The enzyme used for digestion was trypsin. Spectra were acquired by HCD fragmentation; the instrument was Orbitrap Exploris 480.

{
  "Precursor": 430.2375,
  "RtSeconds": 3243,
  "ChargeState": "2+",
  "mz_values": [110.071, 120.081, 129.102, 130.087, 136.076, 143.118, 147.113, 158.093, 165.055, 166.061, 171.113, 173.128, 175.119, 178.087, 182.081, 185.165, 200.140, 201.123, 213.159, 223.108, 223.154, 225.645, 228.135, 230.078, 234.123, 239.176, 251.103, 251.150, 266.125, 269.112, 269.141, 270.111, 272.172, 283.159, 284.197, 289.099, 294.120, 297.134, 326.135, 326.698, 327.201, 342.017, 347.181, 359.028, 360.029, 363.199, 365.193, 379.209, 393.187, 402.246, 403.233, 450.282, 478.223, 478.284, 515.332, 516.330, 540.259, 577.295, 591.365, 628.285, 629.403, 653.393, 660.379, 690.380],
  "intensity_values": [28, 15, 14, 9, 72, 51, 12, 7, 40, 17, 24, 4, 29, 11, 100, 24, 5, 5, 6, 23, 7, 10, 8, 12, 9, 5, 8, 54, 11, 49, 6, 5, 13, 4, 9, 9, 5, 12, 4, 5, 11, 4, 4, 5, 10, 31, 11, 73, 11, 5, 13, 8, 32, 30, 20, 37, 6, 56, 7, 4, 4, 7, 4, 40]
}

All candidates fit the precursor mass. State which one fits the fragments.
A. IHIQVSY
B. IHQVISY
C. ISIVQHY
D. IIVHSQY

Answer B: IHQVISY.

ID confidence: very likely, 95%
Matched peaks: 182.081 is y_1, 379.209 is b_3, 136.076 is immonium Y, 251.150 is b_2, 269.112 is y_2, 478.284 is b_4, 110.071 is immonium H, 365.193 is int(HQV), 450.282 is a_4, 251.103 is y_2-H2O, 591.365 is b_5, 223.154 is a_2, 660.379 is b_6-H2O